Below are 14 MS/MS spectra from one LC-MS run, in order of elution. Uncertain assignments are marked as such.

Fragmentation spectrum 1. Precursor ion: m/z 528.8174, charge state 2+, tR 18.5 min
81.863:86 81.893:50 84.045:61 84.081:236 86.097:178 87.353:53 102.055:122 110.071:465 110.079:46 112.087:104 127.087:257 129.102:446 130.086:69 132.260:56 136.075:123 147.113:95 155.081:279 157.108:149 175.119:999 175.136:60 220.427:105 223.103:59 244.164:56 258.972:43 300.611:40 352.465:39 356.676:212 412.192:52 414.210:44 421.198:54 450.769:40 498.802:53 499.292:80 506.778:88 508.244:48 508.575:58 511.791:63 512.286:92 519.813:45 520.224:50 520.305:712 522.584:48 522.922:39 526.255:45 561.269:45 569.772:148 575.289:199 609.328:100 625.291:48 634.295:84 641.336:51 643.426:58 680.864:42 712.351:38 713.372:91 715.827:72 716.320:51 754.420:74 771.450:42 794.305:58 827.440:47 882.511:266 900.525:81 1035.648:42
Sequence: RQENLLKR
Chance of being right: 0.95
Theoretical neutral mass: 1055.6200 Da
Precursor mass error: +0.3 ppm
Protein: Golgin subfamily A member 4 (GOLGA4, Q13439)
Location: 290-297
Observed mass: 1055.620 Da
Peaks accounted for: 175.119 (y1) | 520.305 (parent-NH3 2+) | 882.511 (b7) | 84.081 (Imm-K-NH3) | 86.097 (Imm-L/I) | 157.108 (y1-H2O) | 102.055 (Imm-E) | 112.087 (Imm-R-NH3) | 900.525 (y7) | 754.420 (b6) | 84.045 (Imm-E-H2O) | 643.426 (y5) | 641.336 (b5) | 519.813 (parent-H2O 2+) | 414.210 (b3) | 450.769 (y7 2+)

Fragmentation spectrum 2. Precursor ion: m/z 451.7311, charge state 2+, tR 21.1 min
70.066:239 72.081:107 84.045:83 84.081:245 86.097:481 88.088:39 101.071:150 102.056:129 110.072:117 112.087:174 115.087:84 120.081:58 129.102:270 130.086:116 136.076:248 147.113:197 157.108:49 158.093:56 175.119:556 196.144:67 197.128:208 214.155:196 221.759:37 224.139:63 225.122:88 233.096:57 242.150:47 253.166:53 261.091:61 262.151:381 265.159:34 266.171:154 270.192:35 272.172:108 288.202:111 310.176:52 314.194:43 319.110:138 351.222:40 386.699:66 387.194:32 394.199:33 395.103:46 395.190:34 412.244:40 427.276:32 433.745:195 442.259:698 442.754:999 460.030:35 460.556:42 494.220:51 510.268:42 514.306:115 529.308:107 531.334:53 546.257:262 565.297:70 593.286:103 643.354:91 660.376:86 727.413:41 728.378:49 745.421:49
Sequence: not identified
Observed mass: 901.448 Da

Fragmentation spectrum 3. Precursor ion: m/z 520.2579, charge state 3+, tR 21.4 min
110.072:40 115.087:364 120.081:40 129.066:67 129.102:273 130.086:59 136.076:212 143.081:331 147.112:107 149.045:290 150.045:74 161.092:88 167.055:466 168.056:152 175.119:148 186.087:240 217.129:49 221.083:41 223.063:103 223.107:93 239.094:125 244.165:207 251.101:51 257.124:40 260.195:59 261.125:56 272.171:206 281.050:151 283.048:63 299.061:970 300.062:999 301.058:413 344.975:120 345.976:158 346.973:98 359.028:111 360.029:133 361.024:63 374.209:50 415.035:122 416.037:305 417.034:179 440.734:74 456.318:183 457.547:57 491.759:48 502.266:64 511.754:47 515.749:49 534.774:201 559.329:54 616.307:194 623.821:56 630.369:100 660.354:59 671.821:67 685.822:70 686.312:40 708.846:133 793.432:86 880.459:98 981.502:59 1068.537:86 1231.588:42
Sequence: AAGQYSTSYAQQKR
Chance of being right: 0.99
Theoretical neutral mass: 1557.7536 Da
Precursor mass error: -1.1 ppm
Observed mass: 1557.752 Da
Peaks accounted for: 115.087 (a2) | 143.081 (b2) | 136.076 (Imm-Y) | 534.774 (y9 2+) | 616.307 (y10 2+) | 175.119 (y1) | 708.846 (y12 2+) | 630.369 (y5) | 880.459 (y7) | 793.432 (y6) | 1068.537 (y9) | 440.734 (y7 2+) | 671.821 (y11-NH3 2+) | 981.502 (y8) | 559.329 (y4) | 1231.588 (y10) | 257.124 (AGQ internal)

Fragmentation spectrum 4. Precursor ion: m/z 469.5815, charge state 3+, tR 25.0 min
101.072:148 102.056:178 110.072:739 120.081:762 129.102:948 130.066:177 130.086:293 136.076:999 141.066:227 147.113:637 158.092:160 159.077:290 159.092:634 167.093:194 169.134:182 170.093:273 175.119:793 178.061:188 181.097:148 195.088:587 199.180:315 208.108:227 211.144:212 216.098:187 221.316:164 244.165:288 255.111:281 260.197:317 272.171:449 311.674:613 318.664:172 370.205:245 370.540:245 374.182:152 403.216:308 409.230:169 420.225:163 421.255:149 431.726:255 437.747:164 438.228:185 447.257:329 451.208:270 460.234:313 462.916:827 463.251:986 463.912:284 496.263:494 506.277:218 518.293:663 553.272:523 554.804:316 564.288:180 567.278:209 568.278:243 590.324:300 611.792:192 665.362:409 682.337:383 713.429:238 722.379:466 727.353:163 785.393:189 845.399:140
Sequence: RRPPDNSFYVR
Chance of being right: 0.90
Theoretical neutral mass: 1405.7215 Da
Precursor mass error: +0.8 ppm
Protein: Ubiquitin-conjugating enzyme E2 W (UBE2W, Q96B02)
Location: 123-133
Observed mass: 1405.723 Da
Peaks accounted for: 136.076 (Imm-Y) | 175.119 (y1) | 120.081 (Imm-F) | 311.674 (b5 2+) | 463.912 (parent-NH3 3+) | 567.278 (b9 2+) | 785.393 (y6) | 420.225 (y3-NH3) | 158.092 (y1-NH3)
Looks chimeric with: GGTGFAGSGVK/2 at m/z 469.24, with 147.113 (y1) | 216.098 (b3) | 447.257 (y5) | 518.293 (y6) | 665.362 (y7) | 722.379 (y8)

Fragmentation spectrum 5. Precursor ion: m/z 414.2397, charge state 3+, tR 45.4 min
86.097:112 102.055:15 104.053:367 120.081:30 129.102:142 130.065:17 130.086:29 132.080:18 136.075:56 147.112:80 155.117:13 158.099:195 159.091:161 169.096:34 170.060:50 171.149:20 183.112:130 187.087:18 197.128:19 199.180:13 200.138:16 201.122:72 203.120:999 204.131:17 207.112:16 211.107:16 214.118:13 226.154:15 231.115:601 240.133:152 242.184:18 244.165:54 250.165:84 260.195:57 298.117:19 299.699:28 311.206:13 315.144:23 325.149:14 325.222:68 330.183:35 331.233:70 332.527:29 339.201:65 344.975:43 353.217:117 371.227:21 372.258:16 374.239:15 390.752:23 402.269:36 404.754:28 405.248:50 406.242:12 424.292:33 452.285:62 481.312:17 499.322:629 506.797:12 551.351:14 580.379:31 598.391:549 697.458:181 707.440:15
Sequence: EVWQVNLKPK
Chance of being right: 0.90
Theoretical neutral mass: 1239.6976 Da
Precursor mass error: -0.2 ppm
Protein: Insulin receptor substrate 2 (IRS2, Q9Y4H2)
Location: 196-205
Observed mass: 1239.697 Da
Peaks accounted for: 159.091 (Imm-W) | 129.102 (y1-H2O) | 86.097 (Imm-L/I) | 147.112 (y1) | 201.122 (a2) | 244.165 (y2) | 405.248 (y7-NH3 2+) | 130.086 (y1-NH3) | 371.227 (y9 3+) | 211.107 (b2-H2O) | 372.258 (y3) | 226.154 (y2-H2O) | 102.055 (a1) | 506.797 (y8 2+)
Looks chimeric with: MVVPAALK/2 at m/z 414.75, with 231.115 (b2) | 260.195 (y2) | 330.183 (b3) | 331.233 (y3) | 402.269 (y4) | 499.322 (y5) | 598.391 (y6) | 697.458 (y7)

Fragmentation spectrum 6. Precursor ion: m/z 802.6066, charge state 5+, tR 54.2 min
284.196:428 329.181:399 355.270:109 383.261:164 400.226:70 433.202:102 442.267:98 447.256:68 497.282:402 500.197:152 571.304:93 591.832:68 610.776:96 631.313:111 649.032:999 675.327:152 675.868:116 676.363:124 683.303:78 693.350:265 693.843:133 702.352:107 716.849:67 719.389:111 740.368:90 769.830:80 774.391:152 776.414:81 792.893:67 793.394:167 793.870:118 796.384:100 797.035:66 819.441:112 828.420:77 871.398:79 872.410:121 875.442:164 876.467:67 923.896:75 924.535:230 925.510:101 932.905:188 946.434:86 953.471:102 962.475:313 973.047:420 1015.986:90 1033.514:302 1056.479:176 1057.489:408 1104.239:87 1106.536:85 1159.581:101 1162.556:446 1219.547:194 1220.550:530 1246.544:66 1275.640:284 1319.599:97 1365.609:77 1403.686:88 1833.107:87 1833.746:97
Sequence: TVPDSEAPPGWDRADSGPTQPPLSLSPAPETKRPGQAAK
Chance of being right: 0.60
Observed mass: 4007.997 Da
Peaks accounted for: 649.032 (y19 3+) | 973.047 (y19 2+) | 924.535 (y18 2+) | 675.868 (y13 2+) | 819.441 (y16 2+) | 719.389 (y14 2+) | 400.226 (y4-NH3) | 591.832 (y11 2+)

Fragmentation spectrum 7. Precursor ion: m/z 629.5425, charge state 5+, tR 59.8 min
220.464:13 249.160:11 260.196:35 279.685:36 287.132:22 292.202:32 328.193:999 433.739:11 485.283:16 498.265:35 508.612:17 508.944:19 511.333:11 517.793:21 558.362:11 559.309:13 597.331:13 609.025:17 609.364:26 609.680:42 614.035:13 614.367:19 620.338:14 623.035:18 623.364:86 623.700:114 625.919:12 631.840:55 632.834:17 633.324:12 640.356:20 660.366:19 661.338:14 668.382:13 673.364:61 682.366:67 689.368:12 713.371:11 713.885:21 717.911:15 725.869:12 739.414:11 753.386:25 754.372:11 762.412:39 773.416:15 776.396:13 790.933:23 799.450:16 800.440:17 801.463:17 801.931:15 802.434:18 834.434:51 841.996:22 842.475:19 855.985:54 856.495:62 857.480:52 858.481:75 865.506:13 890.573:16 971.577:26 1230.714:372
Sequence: RALVAIGTHDLDTLSGPFTYTAKRPSDIK
Chance of being right: 0.90
Theoretical neutral mass: 3142.6775 Da
Precursor mass error: -0.4 ppm
Protein: Phenylalanine--tRNA ligase beta subunit (FARSB, Q9NSD9)
Location: 154-182
Observed mass: 3142.676 Da
Peaks accounted for: 682.366 (b13 2+) | 673.364 (b13-H2O 2+) | 631.840 (b12 2+) | 834.434 (y15 2+) | 762.412 (y13 2+) | 260.196 (y2) | 790.933 (y14 2+) | 517.793 (b10 2+) | 713.885 (y12 2+) | 640.356 (y11 2+) | 508.944 (y13 3+ 13C) | 802.434 (b16-NH3 2+) | 508.612 (y13 3+) | 773.416 (b15-H2O 2+) | 801.931 (b16-H2O 2+) | 559.309 (y5) | 511.333 (b5)

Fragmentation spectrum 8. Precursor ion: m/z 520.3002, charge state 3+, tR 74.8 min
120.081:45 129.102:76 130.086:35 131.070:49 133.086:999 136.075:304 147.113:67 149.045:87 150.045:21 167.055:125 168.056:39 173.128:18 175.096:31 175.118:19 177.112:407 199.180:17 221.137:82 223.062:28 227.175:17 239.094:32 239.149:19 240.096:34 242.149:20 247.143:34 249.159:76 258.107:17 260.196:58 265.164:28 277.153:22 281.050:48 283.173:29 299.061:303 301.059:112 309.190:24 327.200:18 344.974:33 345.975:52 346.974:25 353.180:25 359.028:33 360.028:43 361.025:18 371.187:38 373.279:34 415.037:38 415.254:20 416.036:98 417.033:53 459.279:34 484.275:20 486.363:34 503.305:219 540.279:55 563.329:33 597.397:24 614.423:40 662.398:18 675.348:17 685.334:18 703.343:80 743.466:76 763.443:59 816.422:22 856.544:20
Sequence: KTFYYLEQLILK
Chance of being right: 0.99
Theoretical neutral mass: 1557.8807 Da
Precursor mass error: -1.2 ppm
Protein: 60S ribosomal export protein NMD3 (NMD3, Q96D46)
Location: 167-178
Observed mass: 1557.879 Da
Peaks accounted for: 136.075 (Imm-Y) | 703.343 (b5) | 129.102 (y1-H2O) | 743.466 (y6) | 147.113 (y1) | 260.196 (y2) | 540.279 (b4) | 120.081 (Imm-F) | 614.423 (y5) | 130.086 (y1-NH3) | 373.279 (y3) | 486.363 (y4) | 597.397 (y5-NH3) | 816.422 (b6) | 856.544 (y7) | 685.334 (b5-H2O) | 675.348 (a5)

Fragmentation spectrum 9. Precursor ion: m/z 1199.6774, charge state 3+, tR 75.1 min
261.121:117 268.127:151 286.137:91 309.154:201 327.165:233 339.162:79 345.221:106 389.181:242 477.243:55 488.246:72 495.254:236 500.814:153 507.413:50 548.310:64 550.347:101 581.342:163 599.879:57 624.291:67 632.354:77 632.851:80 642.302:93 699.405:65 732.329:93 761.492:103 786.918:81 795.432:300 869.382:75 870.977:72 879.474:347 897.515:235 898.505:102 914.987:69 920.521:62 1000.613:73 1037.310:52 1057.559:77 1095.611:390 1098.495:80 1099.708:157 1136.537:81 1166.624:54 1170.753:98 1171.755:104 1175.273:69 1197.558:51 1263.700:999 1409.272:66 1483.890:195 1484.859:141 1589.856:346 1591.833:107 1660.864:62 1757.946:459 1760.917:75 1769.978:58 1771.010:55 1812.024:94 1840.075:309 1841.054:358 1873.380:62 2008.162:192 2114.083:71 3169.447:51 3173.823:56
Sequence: ILRPAPLPAAVVPSTPTSAPAPTQPAPTPTSGPIGLR
Chance of being right: 0.90
Theoretical neutral mass: 3596.0090 Da
Precursor mass error: +0.4 ppm
Protein: Uncharacterized protein C15orf39 (C15orf39, Q6ZRI6)
Location: 656-692
Observed mass: 3596.010 Da
Peaks accounted for: 1263.700 (y13) | 1757.946 (y18) | 1095.611 (y11) | 879.474 (y18 2+) | 1589.856 (y16) | 1840.075 (b19) | 795.432 (y16 2+) | 495.254 (PAPTQ internal) | 897.515 (y9) | 327.165 (PTQ internal) | 309.154 (PTQ-H2O internal) | 1483.890 (b15) | 2008.162 (b21) | 1099.708 (b11) | 500.814 (b10 2+) | 268.127 (PST-H2O internal) | 345.221 (y3) | 761.492 (b7) | 550.347 (b11 2+) | 286.137 (PST internal) | 786.918 (y16-NH3 2+) | 632.851 (y13 2+ 13C) | 632.354 (y13 2+) | 1057.559 (y22 2+) | 1000.613 (b10) | 870.977 (y18-NH3 2+) | 2114.083 (y22) | 914.987 (y19 2+) | 699.405 (y7) | 548.310 (y11 2+) | 920.521 (b19 2+) | 1660.864 (y17) | 599.879 (b12 2+) | 1166.624 (y12)

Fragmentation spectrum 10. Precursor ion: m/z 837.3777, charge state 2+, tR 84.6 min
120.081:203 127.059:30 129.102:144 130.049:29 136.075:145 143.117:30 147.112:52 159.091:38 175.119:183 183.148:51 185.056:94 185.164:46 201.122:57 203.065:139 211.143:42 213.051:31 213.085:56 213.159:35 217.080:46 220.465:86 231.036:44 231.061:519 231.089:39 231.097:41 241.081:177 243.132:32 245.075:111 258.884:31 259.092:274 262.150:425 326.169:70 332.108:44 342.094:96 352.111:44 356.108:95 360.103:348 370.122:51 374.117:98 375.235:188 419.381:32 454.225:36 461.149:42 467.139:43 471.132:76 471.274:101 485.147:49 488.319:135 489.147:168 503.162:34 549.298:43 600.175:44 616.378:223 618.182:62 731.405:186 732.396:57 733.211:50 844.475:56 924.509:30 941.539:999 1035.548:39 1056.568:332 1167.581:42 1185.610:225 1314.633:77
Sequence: DDEEEDPLDQLISR
Chance of being right: 0.99
Theoretical neutral mass: 1672.7428 Da
Precursor mass error: -1.2 ppm
Protein: Cytochrome c oxidase assembly factor 4 homolog, mitochondrial (COA4, Q9NYJ1)
Location: 18-31
Observed mass: 1672.741 Da
Peaks accounted for: 941.539 (y8) | 231.061 (b2) | 262.150 (y2) | 360.103 (b3) | 1056.568 (y9) | 259.092 (EE internal) | 1185.610 (y10) | 616.378 (y5) | 375.235 (y3) | 731.405 (y6) | 175.119 (y1) | 241.081 (EE-H2O internal) | 489.147 (b4) | 203.065 (a2) | 488.319 (y4) | 245.075 (DE internal) | 471.274 (y8 2+) | 374.117 (DEE internal) | 342.094 (b3-H2O) | 356.108 (DEE-H2O internal) | 471.132 (b4-H2O) | 326.169 (DPL internal) | 618.182 (b5) | 201.122 (IS internal) | 213.085 (DP internal) | 183.148 (PL-CO internal) | 733.211 (b6) | 217.080 (DE-CO internal) | 332.108 (a3) | 600.175 (b5-H2O) | 211.143 (PL internal) | 461.149 (a4) | 231.097 (EE-CO internal) | 454.225 (PLDQ internal) | 503.162 (DEEE internal) | 213.051 (b2-H2O) | 924.509 (y8-NH3)

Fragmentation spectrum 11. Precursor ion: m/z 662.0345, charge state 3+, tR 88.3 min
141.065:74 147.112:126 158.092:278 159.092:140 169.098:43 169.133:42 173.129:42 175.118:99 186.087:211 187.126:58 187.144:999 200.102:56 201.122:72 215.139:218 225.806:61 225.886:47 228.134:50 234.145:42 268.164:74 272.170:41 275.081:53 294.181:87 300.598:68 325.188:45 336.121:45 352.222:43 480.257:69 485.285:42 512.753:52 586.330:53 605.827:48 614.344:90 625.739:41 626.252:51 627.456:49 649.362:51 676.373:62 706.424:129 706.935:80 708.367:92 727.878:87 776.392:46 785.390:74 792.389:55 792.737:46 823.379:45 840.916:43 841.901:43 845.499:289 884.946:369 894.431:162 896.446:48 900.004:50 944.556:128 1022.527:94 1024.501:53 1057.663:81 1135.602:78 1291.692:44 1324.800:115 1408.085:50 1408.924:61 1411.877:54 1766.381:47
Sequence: NAGNCLSPAVIVGLLKEASK
Chance of being right: 0.90
Theoretical neutral mass: 1983.0823 Da
Precursor mass error: -0.3 ppm
Protein: D-3-phosphoglycerate dehydrogenase (PHGDH, O43175)
Location: 365-384
Observed mass: 1983.082 Da
Peaks accounted for: 845.499 (y8) | 158.092 (a2) | 186.087 (b2) | 706.424 (y14 2+) | 147.112 (y1) | 1324.800 (y13) | 1022.527 (b11-H2O) | 1057.663 (y10) | 268.164 (PAV internal) | 1411.877 (y14) | 275.081 (GNC internal) | 900.004 (y18 2+) | 1291.692 (b14-H2O) | 234.145 (y2)

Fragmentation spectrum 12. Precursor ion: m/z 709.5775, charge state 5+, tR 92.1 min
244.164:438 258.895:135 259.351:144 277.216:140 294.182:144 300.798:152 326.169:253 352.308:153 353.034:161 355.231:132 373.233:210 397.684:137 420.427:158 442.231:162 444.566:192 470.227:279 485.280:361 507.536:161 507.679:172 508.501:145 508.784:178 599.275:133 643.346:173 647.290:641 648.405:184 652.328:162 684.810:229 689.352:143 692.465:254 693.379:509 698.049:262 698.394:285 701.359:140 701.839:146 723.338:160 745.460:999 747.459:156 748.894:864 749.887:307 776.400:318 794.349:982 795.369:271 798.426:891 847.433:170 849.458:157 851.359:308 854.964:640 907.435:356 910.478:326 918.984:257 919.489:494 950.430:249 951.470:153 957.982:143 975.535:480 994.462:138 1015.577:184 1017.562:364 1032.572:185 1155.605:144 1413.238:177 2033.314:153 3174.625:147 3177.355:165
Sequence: M(ox)RQSGAFLSTSEGLILQLVGDAVHPQFKEIQK
Chance of being right: 0.90
Theoretical neutral mass: 3542.8555 Da
Precursor mass error: -1.2 ppm
Protein: Isochorismatase domain-containing protein 2 (ISOC2, Q96AB3)
Location: 151-182
Observed mass: 3542.851 Da
Peaks accounted for: 794.349 (b7) | 798.426 (y14 2+) | 748.894 (y13 2+) | 647.290 (b6) | 854.964 (y15 2+) | 919.489 (y16 2+ 13C) | 975.535 (y17 2+) | 1017.562 (y8) | 907.435 (b8) | 910.478 (y16-NH3 2+) | 918.984 (y16 2+) | 684.810 (b13 2+) | 994.462 (b9) | 397.684 (b7 2+) | 355.231 (ILQ internal)

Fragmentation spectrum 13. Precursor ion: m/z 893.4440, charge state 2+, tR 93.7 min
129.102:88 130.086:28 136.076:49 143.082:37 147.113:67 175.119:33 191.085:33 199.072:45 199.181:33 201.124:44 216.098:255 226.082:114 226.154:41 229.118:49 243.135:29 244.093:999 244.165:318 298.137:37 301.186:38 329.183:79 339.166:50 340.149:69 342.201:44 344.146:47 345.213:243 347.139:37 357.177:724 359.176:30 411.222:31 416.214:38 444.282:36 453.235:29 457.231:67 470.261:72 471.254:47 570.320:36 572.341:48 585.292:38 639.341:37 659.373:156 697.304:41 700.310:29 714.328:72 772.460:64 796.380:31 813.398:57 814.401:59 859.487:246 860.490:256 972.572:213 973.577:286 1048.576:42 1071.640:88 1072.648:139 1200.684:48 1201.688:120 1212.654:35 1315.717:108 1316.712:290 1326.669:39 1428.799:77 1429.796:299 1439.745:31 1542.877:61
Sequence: SMQLDYTTWTALLSR
Chance of being right: 0.80
Runners-up: SQMLDYTTWTALLSR (0.05)
The peaks leave doubt about the order of one residue pair.
Observed mass: 1784.873 Da
Peaks accounted for (top candidate): 136.076 (Imm-Y) | 1048.576 (y9) | 1326.669 (y11) | 347.139 (b3) | 175.119 (y1) | 191.085 (a2) | 1439.745 (y12)
Looks chimeric with: NEILDEVISLSQVTPK/2 at m/z 892.98, with 147.113 (y1) | 244.093 (b2) | 244.165 (y2) | 345.213 (y3) | 357.177 (b3) | 444.282 (y4) | 470.261 (b4) | 572.341 (y5) | 585.292 (b5) | 659.373 (y6) | 714.328 (b6) | 772.460 (y7) | 813.398 (b7) | 859.487 (y8) | 972.572 (y9) | 1071.640 (y10) | 1200.684 (y11) | 1315.717 (y12) | 1428.799 (y13)

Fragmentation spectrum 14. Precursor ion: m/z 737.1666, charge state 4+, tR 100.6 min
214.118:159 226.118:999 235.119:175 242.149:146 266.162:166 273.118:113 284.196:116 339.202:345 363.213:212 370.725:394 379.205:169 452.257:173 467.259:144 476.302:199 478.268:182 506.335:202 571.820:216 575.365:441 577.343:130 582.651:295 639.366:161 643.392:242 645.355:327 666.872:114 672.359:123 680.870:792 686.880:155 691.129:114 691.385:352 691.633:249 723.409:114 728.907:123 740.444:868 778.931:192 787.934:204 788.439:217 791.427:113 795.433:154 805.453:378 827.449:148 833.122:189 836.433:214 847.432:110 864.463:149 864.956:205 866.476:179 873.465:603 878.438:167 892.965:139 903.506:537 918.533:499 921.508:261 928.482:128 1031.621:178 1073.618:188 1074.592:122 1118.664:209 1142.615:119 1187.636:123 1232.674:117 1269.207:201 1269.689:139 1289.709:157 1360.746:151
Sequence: AIPQLQGYLRSVFALTNGIYPHKLVF
Chance of being right: 0.60
Observed mass: 2944.637 Da
Peaks accounted for: 740.444 (y6) | 903.506 (y7) | 575.365 (PHKLV internal) | 370.725 (y6 2+) | 691.385 (y24 4+ 13C) | 339.202 (IPQ internal) | 691.633 (y24 4+ 13C2) | 643.392 (y5) | 363.213 (PHK internal) | 506.335 (y4) | 1073.618 (y9) | 452.257 (y7 2+) | 467.259 (PQLQ internal) | 666.872 (y23 4+) | 691.129 (y24 4+) | 273.118 (TNG internal)

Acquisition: The sample originates from Homo sapiens. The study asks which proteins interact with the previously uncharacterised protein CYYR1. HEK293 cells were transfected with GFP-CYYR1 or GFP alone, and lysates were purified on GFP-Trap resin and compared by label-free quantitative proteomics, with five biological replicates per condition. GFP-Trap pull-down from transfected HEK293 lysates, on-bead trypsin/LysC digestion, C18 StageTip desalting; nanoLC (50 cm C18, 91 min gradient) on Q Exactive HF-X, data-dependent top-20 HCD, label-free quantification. Sample conditions: strain: HEK293; material: cell lysate; extract: GFP-Trap affinity pull-down. Enzyme used for proteolysis: trypsin. Acquired on Q Exactive HF-X with HCD.